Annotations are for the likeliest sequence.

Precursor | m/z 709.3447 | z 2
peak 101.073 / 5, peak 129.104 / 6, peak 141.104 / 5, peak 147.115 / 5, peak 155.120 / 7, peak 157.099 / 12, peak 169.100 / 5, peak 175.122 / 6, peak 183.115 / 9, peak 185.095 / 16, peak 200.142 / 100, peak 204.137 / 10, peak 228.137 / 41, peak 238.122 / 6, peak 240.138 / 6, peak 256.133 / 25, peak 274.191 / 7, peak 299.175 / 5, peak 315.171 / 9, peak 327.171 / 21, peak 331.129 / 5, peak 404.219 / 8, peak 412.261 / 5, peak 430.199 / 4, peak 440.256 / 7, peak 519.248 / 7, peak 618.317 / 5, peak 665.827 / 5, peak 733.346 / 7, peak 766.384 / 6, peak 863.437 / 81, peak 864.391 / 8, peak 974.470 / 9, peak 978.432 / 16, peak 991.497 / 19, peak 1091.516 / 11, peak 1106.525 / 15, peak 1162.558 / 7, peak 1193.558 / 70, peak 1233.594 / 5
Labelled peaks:
| m/z | ion |
|---|---|
| 147.115 | y1 |
| 204.137 | y2 |
| 404.219 | y4 |
| 519.248 | y5 |
| 618.317 | y6 |
| 733.346 | y7 |
| 864.391 | y8 |
| 978.432 | y9 |
| 1091.516 | y10 |
| 1162.558 | y11 |
| 1233.594 | y12 |
| 665.827 | y13++ |
| 185.095 | b2 |
| 256.133 | b3 |
| 327.171 | b4 |
| 440.256 | b5 |
| 129.104 | y1-H2O |
| 315.171 | y3-H2O |
| 238.122 | b3-H2O |
| 157.099 | a2 |
| 228.137 | a3 |
| 299.175 | a4 |
| 412.261 | a5 |
| 240.138 | int(PAA) |
Possible sequences:
1) SPAALNMDVDAEGK, almost certain, 99%
Modified residues: none; Formula: C58H96N16O23S; Precursor mass error: +13.6 ppm; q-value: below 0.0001; Order not fixed by the main ion series: A11-E12

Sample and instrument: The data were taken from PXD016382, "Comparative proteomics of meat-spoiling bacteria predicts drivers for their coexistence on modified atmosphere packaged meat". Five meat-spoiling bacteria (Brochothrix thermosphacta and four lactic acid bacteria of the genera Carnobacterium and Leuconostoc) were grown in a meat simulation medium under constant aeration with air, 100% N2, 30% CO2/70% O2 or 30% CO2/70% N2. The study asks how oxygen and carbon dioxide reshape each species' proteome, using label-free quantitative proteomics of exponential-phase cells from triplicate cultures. Sample conditions: material: bacterial cells; medium: meat simulation medium; time: exponential growth phase. Enzyme: trypsin. The measurements used Q Exactive HF-X as the mass spectrometer and HCD for fragmentation.